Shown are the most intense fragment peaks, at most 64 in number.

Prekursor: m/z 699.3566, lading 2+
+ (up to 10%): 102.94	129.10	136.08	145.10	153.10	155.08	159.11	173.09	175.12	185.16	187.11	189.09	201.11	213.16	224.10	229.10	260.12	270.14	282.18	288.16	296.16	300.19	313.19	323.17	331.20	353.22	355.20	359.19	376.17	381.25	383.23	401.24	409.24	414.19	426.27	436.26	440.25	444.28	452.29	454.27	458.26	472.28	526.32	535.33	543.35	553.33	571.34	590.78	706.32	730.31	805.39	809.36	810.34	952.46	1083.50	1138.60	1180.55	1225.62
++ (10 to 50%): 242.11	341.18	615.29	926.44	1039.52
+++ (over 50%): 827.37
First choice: ATSVLVPDGYGYR (firm, 99%)
Mods: none
Elemental formula: C63H96N16O20
Theoretical neutral mass: 1396.6987 Da
Bonds covered: 8 of 12
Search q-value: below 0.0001
Precursor neutral mass: 1396.699 Da
Residues whose order the peaks leave open: A1-T2, G9-Y12
Peak assignments: 136.08 = imm. Y, 145.10 = a2+, 155.08 = b2-H2O+, 159.11 = int. SV-CO, 173.09 = b2+, 175.12 = y1+, 185.16 = int. VL-CO, 187.11 = int. SV, 189.09 = int. TS, 213.16 = int. VL, 242.11 = b3-H2O+, 260.12 = b3+, 270.14 = int. TSV-H2O, 282.18 = int. SVL-H2O, 288.16 = int. TSV, 300.19 = int. SVL, 331.20 = a4+, 341.18 = b4-H2O+, 359.19 = b4+, 401.24 = int. TSVL, 414.19 = y7++, 444.28 = a5+, 454.27 = b5-H2O+, 472.28 = b5+, 543.35 = a6+, 553.33 = b6-H2O+, 571.34 = b6+, 615.29 = y5+, 730.31 = y6+, 809.36 = y7-H2O+, 810.34 = y7-NH3+, 827.37 = y7+, 926.44 = y8+, 1039.52 = y9+, 1138.60 = y10+, 1225.62 = y11+

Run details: Peptides were generated by digestion with trypsin. Spectra from Orbitrap Exploris 480, fragmentation method HCD.